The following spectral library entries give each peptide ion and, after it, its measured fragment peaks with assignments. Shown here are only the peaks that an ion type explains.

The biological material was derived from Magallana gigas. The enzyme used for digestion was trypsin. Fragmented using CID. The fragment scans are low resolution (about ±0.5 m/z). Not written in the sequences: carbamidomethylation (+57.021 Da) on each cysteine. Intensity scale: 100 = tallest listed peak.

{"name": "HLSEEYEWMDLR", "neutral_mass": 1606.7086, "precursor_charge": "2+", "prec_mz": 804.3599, "peaks": [[251.22, 10, "b2"], [288.29, 16, "y2"], [720.46, 12, "y5"], [795.58, 100, "prec-18(2+)"], [888.35, 13, "b7"], [1012.41, 11, "y7"], [1141.48, 9, "y8"], [1320.49, 28, "b10"], [1321.52, 18, "b10 iso1"], [1357.60, 47, "y10"], [1358.58, 37, "y10 iso1"]]}
Reliability: near certain

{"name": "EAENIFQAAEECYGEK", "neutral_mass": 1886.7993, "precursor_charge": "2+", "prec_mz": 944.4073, "peaks": [[496.30, 10, "y4"], [539.21, 48, "b5-18"], [557.18, 24, "b5"], [656.28, 27, "y5"], [686.31, 17, "b6-18"], [704.34, 19, "b6"], [785.32, 49, "y6"], [786.30, 20, "y6 iso1"], [815.33, 16, "b7-17"], [832.39, 17, "b7"], [844.57, 14, "y14(2+)"], [885.43, 34, "b8-18"], [903.42, 30, "b8"], [904.32, 10, "b8 iso1"], [914.34, 65, "y7"], [915.31, 30, "y7 iso1"], [935.68, 16, "prec-18(2+)"], [974.39, 19, "b9"], [985.33, 73, "y8"], [986.38, 40, "y8 iso1"], [1056.39, 85, "y9"], [1057.36, 42, "y9 iso1"], [1103.55, 24, "b10"], [1167.42, 17, "y10-17"], [1184.46, 58, "y10"], [1185.44, 40, "y10 iso1"], [1232.52, 15, "b11"], [1331.52, 100, "y11"], [1332.51, 73, "y11 iso1"], [1444.67, 11, "y12"]]}
Reliability: near certain

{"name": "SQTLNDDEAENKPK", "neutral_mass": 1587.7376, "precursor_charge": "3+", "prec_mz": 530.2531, "peaks": [[216.10, 8, "b2"], [408.35, 3, "y7(2+)"], [486.15, 5, "y4"], [580.42, 6, "y10(2+)"], [636.92, 23, "y11(2+)"], [678.45, 14, "y12-18(2+)"], [686.45, 4, "y6"], [687.48, 100, "y12(2+)"]]}
Reliability: near certain

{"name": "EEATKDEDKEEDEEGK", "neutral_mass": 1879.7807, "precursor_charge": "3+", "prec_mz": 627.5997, "peaks": [[462.32, 30, "y4"], [482.42, 45, "y8(2+)"], [539.81, 100, "y9(2+)"], [541.75, 35, "y14(3+)"], [577.23, 19, "y5"], [604.43, 62, "y10(2+)"], [621.63, 93, "prec-18(3+)"], [656.30, 30, "b6-18"], [661.69, 19, "y11(2+)"], [706.29, 30, "y6"], [710.53, 22, "b12(2+)"], [726.03, 26, "y12(2+)"], [766.01, 18, "b13-18(2+)"], [776.55, 22, "y13(2+)"], [785.35, 27, "b7-18"], [803.36, 19, "b7"], [812.12, 69, "y14(2+)"], [835.35, 36, "y7"], [839.43, 25, "b14(2+)"], [900.37, 29, "b8-18"]]}
Reliability: near certain

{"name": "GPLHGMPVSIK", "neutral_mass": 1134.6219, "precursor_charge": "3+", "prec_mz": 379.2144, "peaks": [[272.35, 100, "y5(2+)"], [288.30, 15, "b6-18(2+)"], [297.36, 63, "b6(2+)"], [345.63, 21, "b7(2+)"], [347.29, 40, "y3"], [360.43, 26, "y10(3+)"], [373.45, 30, "prec-18(3+)"], [405.33, 12, "b4"], [446.38, 14, "y4"], [491.42, 100, "y9(2+)"], [495.44, 12, "b10(2+)"], [543.34, 88, "y5"], [544.33, 31, "y5 iso1"], [593.28, 39, "b6"]]}
Reliability: near certain